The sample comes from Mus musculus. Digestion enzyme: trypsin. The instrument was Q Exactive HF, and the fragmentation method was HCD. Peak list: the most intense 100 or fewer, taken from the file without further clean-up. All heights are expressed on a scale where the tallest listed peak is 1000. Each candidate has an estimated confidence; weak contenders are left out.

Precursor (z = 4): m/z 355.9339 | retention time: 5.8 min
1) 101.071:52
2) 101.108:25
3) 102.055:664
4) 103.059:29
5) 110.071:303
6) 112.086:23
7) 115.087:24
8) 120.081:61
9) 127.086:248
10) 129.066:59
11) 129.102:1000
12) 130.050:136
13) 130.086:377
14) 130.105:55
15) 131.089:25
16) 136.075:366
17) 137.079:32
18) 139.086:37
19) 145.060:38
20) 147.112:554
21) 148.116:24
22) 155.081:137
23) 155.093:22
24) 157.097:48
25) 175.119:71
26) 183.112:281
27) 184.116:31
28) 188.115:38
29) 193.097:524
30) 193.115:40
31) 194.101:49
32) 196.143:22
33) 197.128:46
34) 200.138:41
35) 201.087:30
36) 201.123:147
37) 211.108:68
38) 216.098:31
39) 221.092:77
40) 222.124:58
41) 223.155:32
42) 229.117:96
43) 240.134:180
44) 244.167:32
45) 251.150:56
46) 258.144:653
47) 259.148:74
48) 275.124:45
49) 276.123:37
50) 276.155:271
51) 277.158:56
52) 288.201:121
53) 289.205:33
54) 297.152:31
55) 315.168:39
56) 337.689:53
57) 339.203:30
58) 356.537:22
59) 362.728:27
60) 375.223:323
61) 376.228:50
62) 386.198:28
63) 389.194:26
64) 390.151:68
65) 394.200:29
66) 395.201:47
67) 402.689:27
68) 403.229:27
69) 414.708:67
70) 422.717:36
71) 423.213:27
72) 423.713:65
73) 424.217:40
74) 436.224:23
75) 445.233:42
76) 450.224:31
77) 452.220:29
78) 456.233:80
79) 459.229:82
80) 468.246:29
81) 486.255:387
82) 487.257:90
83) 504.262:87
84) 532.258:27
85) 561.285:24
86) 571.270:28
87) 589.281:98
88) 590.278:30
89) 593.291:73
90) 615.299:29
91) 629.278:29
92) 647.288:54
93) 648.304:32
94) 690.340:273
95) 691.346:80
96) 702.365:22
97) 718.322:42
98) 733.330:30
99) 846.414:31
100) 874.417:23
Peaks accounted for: {"101.108": "immonium K", "102.055": "immonium E", "103.059": "immonium E iso1", "110.071": "immonium H", "129.102": "y1-H2O", "130.086": "y1-NH3", "130.105": "y1-H2O iso1", "131.089": "y1-NH3 iso1", "147.112": "y1", "148.116": "y1 iso1", "183.112": "b2-NH3", "184.116": "b2-NH3 iso1", "188.115": "y3²⁺", "200.138": "b2", "216.098": "internal-SGA", "258.144": "y2-H2O", "259.148": "y2-H2O iso1", "276.155": "y2", "277.158": "y2 iso1", "297.152": "b3-H2O", "315.168": "b3", "375.223": "y3", "376.228": "y3 iso1", "386.198": "b7-H2O²⁺", "390.151": "internal-DHH", "395.201": "b7²⁺", "414.708": "b8-H2O²⁺", "423.713": "b8²⁺", "424.217": "b8²⁺ iso1", "450.224": "b9-H2O²⁺", "452.220": "b4", "459.229": "b9²⁺", "486.255": "y4-H2O", "487.257": "y4-H2O iso1", "504.262": "y4", "561.285": "a5", "571.270": "b5-H2O", "589.281": "b5", "615.299": "y6-NH3", "702.365": "b6", "846.414": "b8"}
Peptide call: AKDHHISGAEVEK
Probability correct: 0.99
Other possibilities: none found
Mods: none | Calculated mass: 1419.7106 Da | Bonds covered: 11 of 12 | Species: Mus musculus